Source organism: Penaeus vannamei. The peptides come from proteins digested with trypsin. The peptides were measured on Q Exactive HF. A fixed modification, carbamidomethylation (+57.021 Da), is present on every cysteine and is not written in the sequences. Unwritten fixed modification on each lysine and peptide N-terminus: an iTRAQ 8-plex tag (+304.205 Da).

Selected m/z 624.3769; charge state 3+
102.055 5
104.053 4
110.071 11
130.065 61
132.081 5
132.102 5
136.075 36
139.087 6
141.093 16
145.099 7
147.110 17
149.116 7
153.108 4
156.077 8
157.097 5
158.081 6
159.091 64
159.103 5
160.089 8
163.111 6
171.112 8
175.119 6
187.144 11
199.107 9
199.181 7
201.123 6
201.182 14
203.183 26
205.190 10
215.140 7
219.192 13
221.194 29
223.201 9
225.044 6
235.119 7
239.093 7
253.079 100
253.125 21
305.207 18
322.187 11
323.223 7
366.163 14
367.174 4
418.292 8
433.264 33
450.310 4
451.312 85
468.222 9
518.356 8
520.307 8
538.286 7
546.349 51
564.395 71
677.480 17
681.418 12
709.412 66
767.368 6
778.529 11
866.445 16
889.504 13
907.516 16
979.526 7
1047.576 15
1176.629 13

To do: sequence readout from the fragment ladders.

With a charge of 3+, the precursor at m/z 624.3769 amounts to 1870.109 Da as a neutral molecule.

From a start of water plus a proton (19.018), the y ions read from the C-terminal end:
y1 451.312: +432.294 = K(+304.21)
y2 564.395: +113.083 = L/I
y3 677.480: +113.085 = L/I
y4 778.529: +101.049 = T
Interval from the last y ion to the full peptide (MH+): 1092.59 = residues left unassigned

b series, N-terminal end first, starting from the mass of a proton (1.007):
b1 433.264: +432.257 = Q with the terminal +304.21
b2 546.349: +113.085 = L/I
b3 709.412: +163.063 = Y
b5 907.516: +198.104 = possibly P + T (order not shown)

b 907.516 plus y 778.529 differs from the neutral mass plus two protons by 186.08 = W

Result: QLY(198.104 Da)WTLLK, incomplete where a mass is shown. L is written for L/I.

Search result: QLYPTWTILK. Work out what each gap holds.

- PT: calculated 198.100, observed 198.104
Whole peptide: calculated 1870.118 Da, measured 1870.109.

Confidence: 99%
Fragment ions:
| m/z | ion |
|---|---|
| 136.075 | immonium Y |
| 159.091 | immonium W |
| 171.112 | PT-CO internal |
| 199.107 | PT internal |
| 305.207 | tag ion |
| 433.264 | b1 |
| 451.312 | y1 |
| 518.356 | a2 |
| 546.349 | b2 |
| 564.395 | y2 |
| 677.480 | y3 |
| 681.418 | a3 |
| 709.412 | b3 |
| 778.529 | y4 |
| 889.504 | b5-H2O |
| 907.516 | b5 |
| 1176.629 | b7-H2O |